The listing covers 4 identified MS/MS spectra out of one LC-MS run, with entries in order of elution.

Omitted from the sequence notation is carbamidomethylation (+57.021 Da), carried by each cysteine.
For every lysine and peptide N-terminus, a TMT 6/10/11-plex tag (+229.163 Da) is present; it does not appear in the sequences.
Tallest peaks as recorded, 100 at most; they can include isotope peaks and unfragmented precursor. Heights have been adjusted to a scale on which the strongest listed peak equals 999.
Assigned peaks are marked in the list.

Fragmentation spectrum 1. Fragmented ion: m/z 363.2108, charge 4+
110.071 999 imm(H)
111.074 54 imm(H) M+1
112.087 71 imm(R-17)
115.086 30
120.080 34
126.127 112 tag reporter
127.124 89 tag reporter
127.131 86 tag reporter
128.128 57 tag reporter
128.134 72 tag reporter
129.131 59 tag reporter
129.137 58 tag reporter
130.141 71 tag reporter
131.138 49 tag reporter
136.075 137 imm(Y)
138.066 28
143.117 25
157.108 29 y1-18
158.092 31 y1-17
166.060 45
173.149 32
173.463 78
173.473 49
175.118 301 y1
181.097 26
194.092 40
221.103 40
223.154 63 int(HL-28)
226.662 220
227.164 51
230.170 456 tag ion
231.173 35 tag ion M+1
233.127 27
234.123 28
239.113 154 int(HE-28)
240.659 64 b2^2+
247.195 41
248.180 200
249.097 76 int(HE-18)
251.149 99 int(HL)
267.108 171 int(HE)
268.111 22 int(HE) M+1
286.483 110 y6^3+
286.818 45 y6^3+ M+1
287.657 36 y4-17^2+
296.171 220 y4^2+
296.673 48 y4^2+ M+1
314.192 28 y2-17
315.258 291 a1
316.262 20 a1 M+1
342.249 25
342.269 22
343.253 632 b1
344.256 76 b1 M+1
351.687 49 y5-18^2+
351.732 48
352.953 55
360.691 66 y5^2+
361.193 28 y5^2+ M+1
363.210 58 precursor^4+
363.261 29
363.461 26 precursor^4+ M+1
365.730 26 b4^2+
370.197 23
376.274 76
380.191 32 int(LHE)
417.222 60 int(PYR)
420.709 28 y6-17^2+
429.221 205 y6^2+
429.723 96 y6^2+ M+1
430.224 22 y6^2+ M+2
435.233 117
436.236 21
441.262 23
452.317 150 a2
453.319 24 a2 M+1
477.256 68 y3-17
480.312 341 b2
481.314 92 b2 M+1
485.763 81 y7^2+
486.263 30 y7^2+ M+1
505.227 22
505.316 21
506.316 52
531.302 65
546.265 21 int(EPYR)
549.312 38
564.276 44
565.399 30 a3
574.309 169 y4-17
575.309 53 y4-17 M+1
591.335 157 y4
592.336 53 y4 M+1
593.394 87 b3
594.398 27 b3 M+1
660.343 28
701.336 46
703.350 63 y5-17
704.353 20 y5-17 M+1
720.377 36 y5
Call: LHLHEPYRR
Match probability: 0.99
Runners-up: none
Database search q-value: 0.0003
Species: Chaetomium thermophilum

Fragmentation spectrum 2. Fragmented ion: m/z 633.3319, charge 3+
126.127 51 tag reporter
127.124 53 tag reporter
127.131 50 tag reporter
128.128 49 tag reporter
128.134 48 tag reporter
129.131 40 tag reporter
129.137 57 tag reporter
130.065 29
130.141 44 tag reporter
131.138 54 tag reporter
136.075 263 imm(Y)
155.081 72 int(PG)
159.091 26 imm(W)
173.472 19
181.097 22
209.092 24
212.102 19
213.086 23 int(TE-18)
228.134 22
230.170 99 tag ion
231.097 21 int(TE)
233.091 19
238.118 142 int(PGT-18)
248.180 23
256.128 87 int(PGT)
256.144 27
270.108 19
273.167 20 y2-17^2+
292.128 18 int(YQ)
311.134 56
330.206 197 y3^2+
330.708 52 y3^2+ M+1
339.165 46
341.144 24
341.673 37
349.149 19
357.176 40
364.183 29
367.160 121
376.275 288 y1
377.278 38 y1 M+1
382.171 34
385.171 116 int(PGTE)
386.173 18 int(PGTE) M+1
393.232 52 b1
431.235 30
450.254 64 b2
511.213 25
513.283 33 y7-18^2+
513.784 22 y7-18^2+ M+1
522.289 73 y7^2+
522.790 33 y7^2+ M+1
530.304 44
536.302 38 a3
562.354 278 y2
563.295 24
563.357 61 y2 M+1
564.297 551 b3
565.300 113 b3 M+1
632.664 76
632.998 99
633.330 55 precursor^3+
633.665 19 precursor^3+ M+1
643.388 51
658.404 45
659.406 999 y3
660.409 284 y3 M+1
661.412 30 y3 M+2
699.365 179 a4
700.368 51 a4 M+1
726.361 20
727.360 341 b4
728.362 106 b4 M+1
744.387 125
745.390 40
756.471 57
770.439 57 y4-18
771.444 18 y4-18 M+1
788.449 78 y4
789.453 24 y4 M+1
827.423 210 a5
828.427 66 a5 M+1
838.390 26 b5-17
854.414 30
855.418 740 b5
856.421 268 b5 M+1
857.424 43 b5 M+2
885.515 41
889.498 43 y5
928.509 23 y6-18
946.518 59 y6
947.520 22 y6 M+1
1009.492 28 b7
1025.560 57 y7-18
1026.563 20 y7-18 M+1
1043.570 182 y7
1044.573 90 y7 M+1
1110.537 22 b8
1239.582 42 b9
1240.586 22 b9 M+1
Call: YGNYQPGTEPWK
Match probability: 0.99
Runners-up: none
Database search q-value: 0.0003
Species: Chaetomium thermophilum

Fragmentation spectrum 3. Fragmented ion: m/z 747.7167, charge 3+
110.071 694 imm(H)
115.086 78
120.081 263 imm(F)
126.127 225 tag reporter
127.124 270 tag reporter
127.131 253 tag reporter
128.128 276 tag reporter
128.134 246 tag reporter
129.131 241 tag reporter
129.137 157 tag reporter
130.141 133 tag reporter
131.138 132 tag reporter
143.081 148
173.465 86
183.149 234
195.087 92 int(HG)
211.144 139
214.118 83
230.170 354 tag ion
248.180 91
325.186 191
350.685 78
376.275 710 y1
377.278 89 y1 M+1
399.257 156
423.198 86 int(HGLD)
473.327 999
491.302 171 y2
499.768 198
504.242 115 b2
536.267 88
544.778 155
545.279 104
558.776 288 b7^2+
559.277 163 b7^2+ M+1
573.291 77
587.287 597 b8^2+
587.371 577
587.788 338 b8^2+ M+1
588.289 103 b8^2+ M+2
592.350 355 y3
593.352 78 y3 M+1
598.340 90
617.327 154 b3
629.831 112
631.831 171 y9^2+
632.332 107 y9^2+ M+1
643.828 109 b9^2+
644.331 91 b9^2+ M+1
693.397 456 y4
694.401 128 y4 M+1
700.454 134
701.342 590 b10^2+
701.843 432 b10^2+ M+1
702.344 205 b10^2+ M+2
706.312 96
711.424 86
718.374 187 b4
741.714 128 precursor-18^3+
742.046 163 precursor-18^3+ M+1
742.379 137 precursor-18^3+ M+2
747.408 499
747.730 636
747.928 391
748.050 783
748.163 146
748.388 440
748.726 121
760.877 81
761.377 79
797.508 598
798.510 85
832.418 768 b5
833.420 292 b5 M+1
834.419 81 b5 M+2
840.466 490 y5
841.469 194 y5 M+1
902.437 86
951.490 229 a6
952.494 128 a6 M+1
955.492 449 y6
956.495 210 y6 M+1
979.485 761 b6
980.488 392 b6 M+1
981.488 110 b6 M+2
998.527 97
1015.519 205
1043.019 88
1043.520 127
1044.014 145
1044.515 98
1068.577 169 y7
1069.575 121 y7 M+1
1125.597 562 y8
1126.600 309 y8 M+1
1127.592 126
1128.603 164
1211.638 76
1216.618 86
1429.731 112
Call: NCLTNFHGLDFTTDK
Match probability: 0.99
Runners-up: none
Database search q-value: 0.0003
Species: Chaetomium thermophilum

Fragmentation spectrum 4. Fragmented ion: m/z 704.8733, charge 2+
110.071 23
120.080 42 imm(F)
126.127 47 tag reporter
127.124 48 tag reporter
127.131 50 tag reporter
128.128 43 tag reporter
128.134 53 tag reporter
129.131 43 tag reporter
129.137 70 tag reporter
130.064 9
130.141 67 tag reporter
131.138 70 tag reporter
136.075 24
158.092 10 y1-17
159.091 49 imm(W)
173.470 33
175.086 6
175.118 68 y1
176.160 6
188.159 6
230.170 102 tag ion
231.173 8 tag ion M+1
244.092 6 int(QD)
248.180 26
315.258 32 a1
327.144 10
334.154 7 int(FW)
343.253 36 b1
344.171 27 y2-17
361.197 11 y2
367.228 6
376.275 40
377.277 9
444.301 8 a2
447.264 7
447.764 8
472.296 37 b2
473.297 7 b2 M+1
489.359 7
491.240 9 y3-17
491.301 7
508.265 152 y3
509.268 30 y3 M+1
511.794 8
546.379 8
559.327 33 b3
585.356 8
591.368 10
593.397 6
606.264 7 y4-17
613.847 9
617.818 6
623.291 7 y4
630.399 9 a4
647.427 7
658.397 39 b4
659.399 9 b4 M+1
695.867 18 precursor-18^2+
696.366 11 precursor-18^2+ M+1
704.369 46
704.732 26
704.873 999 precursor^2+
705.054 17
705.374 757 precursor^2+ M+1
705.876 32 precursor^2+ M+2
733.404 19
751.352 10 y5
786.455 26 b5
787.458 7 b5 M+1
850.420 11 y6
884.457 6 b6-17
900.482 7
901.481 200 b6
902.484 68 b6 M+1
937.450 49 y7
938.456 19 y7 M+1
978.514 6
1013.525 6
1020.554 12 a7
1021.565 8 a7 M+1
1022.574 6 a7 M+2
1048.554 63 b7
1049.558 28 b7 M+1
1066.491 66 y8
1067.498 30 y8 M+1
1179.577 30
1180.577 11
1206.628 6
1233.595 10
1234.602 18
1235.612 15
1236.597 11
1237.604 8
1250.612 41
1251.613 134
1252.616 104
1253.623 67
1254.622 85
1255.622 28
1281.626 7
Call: IESVQDFWR
Match probability: 0.99
Runners-up: none
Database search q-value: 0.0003
Species: Chaetomium thermophilum

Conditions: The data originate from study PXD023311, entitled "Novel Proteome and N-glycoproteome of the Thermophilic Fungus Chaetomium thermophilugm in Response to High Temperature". The sample was taken from Thermochaetoides thermophila. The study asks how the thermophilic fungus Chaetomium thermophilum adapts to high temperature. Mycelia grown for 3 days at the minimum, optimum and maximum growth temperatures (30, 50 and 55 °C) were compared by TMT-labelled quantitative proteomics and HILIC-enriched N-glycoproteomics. Conditions of this sample: strain: CGMCC 3.17990; material: mycelium; medium: CCM medium; time: 3 days growth; temperature: 30, 50 and 55 °C mixed in one TMT set; fraction: 8. Peptides were produced with trypsin as the protease. Acquisition: HCD on Q Exactive Plus.